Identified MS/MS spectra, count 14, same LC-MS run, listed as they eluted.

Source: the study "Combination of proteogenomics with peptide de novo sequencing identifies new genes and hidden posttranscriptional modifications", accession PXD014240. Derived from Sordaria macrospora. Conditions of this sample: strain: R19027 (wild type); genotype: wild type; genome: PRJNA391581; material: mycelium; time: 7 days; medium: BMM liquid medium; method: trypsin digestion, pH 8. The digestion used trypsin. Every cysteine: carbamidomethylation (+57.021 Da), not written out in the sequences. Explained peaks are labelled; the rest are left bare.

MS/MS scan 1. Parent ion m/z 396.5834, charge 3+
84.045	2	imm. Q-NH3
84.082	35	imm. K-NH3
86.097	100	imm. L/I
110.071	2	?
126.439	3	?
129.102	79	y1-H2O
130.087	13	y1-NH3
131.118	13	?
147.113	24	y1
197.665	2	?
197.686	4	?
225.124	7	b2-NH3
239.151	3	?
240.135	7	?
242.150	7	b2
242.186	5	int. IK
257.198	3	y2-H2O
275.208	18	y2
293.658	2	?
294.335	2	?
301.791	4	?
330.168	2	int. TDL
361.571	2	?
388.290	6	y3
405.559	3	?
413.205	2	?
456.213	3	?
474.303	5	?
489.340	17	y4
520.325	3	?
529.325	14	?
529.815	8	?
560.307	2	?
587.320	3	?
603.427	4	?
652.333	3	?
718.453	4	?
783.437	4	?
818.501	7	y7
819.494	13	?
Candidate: LQKTDLTIKK (confident)

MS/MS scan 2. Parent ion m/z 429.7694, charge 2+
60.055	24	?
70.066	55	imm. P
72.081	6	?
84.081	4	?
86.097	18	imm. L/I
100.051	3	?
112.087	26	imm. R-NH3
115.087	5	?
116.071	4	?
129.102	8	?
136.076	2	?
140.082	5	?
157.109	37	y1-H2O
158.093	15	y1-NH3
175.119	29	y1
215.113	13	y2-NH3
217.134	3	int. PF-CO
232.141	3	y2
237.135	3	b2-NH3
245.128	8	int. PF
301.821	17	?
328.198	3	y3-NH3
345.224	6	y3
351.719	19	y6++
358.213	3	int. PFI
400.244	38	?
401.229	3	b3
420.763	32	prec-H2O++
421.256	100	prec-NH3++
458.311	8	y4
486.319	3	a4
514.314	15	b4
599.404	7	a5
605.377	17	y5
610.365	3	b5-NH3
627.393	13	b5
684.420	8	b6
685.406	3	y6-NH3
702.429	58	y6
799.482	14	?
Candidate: RPFIIGR (confident)

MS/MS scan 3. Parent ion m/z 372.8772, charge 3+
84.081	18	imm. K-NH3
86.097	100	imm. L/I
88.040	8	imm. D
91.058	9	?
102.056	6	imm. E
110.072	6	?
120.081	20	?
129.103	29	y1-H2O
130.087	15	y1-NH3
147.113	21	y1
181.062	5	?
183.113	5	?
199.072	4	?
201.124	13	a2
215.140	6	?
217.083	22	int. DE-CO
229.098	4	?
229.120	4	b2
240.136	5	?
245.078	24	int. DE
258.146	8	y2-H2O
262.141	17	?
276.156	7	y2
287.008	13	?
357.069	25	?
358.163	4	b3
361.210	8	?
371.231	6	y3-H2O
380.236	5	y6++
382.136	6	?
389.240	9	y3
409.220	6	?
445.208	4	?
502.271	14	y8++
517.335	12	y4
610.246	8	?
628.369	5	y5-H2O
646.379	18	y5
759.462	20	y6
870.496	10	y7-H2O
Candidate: LDELEKIEK (confident)

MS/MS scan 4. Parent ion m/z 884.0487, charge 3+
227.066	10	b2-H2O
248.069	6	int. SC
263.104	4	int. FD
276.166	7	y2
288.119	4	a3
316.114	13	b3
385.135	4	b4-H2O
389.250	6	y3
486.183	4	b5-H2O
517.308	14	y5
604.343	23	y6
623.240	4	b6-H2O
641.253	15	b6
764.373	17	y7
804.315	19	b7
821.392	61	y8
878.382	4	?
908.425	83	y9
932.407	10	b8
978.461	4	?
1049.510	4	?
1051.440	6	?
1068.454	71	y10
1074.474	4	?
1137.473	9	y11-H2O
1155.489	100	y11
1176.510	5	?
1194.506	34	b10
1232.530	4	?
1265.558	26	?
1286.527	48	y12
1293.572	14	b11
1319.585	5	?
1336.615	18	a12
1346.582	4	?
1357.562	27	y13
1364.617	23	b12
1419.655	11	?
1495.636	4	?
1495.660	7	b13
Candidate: [Acetyl]-SDASTHYKFDVAMSCSGCSGALTR (confident)

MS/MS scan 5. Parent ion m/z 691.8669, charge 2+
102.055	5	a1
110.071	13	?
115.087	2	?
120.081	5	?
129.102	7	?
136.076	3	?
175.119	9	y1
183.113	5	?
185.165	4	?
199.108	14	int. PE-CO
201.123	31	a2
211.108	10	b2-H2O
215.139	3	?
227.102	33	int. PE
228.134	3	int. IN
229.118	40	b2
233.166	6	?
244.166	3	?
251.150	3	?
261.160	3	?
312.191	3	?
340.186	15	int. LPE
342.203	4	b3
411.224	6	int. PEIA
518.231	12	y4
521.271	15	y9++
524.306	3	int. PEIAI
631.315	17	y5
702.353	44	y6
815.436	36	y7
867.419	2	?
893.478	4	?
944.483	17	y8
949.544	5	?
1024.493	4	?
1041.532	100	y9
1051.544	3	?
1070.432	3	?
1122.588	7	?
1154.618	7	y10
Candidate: EVLPEIAINNDR (confident)

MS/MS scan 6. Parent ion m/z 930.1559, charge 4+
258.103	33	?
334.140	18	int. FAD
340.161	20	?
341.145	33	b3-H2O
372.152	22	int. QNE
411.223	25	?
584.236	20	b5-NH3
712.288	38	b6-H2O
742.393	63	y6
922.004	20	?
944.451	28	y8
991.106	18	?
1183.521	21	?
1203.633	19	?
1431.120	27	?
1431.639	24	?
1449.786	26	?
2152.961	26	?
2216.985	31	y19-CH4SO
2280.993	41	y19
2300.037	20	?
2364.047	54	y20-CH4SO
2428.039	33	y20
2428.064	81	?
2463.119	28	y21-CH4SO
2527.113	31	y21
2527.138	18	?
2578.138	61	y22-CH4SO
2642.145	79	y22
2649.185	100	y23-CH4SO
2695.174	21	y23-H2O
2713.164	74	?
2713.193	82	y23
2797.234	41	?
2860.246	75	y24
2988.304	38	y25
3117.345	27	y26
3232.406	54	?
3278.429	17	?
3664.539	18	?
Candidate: EQTQNEQFADVFEEM[Oxidation]LREEGM[Oxidation]AESDNRPNNK (fairly confident)

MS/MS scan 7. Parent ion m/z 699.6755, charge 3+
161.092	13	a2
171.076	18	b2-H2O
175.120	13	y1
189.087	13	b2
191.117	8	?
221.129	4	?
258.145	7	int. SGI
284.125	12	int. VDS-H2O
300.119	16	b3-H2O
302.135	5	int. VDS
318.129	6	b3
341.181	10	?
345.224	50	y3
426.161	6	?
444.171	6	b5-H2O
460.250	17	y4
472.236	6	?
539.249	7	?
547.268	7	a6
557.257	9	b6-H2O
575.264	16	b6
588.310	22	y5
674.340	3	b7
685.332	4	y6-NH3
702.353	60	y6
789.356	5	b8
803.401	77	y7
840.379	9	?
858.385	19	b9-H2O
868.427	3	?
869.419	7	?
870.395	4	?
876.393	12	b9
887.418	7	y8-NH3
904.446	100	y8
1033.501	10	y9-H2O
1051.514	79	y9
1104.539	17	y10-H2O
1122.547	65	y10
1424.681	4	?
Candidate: STESGIVDSVAFTTNQDGLR (confident)

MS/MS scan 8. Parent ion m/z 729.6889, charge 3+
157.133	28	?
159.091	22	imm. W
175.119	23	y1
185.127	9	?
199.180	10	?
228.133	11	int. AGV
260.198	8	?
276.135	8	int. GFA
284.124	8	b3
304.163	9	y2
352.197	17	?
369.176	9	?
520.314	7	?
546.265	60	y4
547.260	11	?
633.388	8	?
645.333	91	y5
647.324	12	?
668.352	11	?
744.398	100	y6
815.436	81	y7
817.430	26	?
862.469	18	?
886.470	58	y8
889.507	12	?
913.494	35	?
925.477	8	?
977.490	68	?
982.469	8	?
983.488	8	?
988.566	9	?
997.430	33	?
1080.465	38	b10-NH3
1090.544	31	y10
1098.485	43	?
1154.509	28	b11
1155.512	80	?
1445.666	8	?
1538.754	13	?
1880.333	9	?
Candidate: DPAGVRGEWEGFAAVVNQER (confident)

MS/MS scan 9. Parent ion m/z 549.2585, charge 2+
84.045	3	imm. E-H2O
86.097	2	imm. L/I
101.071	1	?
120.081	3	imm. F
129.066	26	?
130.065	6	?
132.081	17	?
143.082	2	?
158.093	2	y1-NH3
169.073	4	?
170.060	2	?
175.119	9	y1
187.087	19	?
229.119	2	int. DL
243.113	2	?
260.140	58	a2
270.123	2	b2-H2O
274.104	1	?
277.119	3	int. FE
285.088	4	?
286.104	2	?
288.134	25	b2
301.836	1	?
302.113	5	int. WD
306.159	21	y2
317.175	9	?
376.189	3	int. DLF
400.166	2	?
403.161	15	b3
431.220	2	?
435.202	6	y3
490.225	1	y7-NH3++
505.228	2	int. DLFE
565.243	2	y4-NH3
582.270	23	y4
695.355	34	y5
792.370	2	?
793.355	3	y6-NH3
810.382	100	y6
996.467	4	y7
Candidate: TWDLFEMR (confident)

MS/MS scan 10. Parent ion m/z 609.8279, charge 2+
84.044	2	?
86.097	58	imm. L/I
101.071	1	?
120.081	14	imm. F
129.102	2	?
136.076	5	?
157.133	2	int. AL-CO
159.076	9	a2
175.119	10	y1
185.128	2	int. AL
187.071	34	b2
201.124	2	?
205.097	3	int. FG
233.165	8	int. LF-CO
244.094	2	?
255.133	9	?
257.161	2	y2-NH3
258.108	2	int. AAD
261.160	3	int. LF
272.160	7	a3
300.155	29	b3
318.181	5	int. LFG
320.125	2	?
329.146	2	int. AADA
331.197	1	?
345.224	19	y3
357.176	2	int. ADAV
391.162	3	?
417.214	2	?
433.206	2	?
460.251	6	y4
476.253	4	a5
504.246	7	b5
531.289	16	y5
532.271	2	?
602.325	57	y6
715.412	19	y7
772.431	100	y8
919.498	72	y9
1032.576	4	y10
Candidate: DALFGIAADAVR (confident)

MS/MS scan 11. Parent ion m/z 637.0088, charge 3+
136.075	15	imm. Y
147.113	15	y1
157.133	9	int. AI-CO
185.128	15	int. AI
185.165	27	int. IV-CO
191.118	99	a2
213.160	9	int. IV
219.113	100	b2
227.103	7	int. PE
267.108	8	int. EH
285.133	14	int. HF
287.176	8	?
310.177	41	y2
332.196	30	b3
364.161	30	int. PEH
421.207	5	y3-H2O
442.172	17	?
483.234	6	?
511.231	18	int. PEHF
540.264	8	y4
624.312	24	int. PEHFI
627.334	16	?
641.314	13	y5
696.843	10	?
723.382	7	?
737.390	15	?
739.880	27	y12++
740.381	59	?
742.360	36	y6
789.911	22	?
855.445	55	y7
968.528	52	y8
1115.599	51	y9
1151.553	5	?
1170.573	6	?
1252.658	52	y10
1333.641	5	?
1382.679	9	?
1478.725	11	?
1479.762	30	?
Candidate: FAIVPEHFILTTTEYK (confident)

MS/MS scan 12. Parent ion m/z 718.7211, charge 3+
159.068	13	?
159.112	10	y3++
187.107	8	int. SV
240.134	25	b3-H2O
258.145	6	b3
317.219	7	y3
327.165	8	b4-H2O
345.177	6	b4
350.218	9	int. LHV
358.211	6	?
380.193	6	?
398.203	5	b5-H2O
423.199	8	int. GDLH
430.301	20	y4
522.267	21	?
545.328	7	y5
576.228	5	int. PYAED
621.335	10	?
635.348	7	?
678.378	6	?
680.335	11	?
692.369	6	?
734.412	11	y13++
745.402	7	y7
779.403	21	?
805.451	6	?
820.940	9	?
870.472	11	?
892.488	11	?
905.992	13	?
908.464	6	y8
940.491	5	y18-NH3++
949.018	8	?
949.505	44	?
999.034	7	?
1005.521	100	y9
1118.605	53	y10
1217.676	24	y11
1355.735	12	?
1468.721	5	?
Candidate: ASVSAVGDLHVLPYAEDLGLK (confident)

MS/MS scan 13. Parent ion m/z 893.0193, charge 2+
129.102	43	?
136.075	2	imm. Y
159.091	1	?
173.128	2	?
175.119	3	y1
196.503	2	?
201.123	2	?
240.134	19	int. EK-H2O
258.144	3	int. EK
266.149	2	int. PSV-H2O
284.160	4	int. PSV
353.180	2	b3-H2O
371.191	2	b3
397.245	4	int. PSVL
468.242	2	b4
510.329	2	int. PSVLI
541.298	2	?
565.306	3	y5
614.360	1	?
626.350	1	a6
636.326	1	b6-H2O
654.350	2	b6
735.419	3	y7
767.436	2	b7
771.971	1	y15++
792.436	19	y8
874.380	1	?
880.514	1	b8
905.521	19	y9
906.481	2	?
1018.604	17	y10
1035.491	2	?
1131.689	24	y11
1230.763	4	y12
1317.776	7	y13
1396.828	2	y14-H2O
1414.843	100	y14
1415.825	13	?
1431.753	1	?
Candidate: [Acetyl]-AEKPSVLIIGGLGYIGR (confident)

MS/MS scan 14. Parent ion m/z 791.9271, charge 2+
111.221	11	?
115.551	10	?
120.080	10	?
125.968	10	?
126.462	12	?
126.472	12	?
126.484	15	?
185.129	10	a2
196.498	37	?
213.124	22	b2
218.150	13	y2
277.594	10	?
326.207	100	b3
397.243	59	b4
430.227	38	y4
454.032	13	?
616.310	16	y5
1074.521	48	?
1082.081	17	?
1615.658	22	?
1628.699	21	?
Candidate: [Acetyl]-GLLALGTALDWPDAK (fairly confident)